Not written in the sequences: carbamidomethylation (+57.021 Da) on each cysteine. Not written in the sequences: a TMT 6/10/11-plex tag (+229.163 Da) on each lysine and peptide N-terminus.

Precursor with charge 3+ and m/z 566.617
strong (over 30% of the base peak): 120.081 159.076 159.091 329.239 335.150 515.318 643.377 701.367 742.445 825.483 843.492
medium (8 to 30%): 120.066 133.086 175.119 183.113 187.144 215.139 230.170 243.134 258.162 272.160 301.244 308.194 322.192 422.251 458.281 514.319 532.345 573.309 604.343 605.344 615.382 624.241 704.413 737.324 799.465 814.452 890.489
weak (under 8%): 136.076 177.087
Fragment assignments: 120.081 -> Imm-F; 335.150 -> y2+; 701.367 -> b4+; 230.170 -> tag ion; 458.281 -> b2+; 573.309 -> b3+; 624.241 -> y5+; 814.452 -> b5+; 175.119 -> y1+; 737.324 -> y6+
Candidates:
  DLDQLFLSSDCR (very high, 99%)
Elemental formula: C69[13C]4H117N18[15N]O25S; Calculated mass: 1696.8293 Da; Bond coverage: 8 of 11; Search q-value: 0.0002; Taxon: Homo sapiens; Order not fixed by the main ion series: D1-L2, S8-D10

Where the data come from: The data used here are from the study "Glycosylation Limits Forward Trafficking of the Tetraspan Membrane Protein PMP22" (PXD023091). Sample: Homo sapiens. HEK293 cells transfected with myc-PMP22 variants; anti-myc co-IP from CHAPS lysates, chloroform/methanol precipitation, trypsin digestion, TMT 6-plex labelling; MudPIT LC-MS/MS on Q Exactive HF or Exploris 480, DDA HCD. Recorded for this sample: strain: HEK293; material: cell lysate; treatment: anti-myc co-immunoprecipitation (PMP22 bait); extract: anti-myc immunoprecipitate; method: TMT 6-plex, MudPIT LC-MS/MS. Proteolysis: trypsin. Tandem mass spectra were obtained by HCD.